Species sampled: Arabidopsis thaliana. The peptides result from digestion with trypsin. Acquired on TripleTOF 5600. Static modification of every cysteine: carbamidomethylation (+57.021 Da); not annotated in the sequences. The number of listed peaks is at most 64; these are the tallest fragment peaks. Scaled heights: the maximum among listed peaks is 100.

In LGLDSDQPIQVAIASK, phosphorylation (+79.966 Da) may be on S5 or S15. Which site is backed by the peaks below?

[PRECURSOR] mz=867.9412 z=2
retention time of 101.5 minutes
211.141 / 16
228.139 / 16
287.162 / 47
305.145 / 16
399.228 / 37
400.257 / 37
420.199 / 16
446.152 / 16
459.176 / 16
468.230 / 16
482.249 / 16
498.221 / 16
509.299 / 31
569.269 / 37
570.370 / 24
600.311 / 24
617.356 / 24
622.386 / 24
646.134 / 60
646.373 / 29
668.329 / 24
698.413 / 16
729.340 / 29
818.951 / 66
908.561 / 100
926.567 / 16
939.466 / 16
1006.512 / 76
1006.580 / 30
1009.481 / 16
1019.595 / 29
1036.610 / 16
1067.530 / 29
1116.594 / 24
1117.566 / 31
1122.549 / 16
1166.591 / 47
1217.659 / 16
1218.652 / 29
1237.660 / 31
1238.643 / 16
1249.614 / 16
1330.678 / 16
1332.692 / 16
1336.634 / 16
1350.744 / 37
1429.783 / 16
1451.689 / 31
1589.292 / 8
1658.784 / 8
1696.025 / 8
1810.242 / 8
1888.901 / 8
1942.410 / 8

The modification must be on S15, not on S5, to fit y5 at 569.269, b11 at 1166.591 and b13 at 1350.744. It is on S15, making the peptide LGLDSDQPIQVAIAS[+79.9663]K.

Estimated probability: 99%
Marked peaks:
399.228  b4
400.257  y4-H3PO4
446.152  int. DSDQ
569.269  y5
570.370  y6-H3PO4
622.386  int. PIQVAI
668.329  y6
698.413  y7-H3PO4
729.340  b7
818.951  parent-H3PO4++
908.561  y9-H3PO4
939.466  b9
1036.610  y10-H3PO4
1067.530  b10
1116.594  y10-H2O
1117.566  y10-NH3
1166.591  b11
1237.660  b12
1249.614  y11
1332.692  b13-H2O
1336.634  y12
1350.744  b13
1451.689  y13